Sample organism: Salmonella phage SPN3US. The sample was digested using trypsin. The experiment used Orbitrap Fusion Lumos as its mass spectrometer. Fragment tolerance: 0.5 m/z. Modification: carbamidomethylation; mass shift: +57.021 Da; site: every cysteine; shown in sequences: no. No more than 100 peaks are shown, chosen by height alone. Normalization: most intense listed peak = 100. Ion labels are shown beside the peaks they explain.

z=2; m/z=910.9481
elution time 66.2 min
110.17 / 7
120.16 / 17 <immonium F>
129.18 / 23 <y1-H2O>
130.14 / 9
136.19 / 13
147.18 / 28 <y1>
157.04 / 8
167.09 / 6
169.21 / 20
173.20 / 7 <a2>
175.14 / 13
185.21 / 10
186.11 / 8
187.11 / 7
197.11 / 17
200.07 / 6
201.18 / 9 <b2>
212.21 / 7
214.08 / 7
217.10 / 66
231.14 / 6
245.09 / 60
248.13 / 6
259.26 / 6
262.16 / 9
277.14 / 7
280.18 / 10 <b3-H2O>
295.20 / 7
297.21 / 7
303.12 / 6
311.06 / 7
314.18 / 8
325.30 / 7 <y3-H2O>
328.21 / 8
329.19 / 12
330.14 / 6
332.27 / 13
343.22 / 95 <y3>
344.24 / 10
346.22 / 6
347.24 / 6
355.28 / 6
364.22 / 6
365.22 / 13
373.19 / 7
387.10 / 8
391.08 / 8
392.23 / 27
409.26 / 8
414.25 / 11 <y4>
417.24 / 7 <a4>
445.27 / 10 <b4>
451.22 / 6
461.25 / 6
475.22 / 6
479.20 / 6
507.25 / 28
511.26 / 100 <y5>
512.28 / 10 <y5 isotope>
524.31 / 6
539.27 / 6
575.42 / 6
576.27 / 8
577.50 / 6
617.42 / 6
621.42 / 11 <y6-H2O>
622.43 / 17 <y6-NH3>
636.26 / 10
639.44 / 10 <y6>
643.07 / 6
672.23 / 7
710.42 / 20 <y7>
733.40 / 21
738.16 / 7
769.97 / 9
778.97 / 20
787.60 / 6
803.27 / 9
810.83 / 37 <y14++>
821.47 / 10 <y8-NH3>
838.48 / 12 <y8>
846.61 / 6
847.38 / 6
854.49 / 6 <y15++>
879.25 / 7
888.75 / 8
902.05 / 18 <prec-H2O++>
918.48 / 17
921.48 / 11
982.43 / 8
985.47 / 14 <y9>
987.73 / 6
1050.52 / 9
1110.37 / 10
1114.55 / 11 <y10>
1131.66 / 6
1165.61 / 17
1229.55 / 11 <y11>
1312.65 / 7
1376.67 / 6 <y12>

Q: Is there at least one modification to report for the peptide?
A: Yes. Modification(s): oxidation on M8.

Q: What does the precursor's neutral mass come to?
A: Evaluating 2 × (m/z − 1.00728) gives 1819.882 Da.

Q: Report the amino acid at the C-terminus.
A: K, that is, lysine.

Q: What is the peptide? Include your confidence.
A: LSPFFDEM[Oxidation]QAQPAPVK
ID confidence: firm

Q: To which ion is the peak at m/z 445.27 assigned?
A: Peak m/z 445.27 -> b4: the first 4 residues (LSPF), charge 1+.

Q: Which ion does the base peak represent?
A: The signal at m/z 511.26 is annotated y5: the last 5 residues (PAPVK), charge 1+.

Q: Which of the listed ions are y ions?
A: y1, y3, y4, y5, y6, y7, y8, y9, y10, y11, y12, y14 and y15.

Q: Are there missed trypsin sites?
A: None.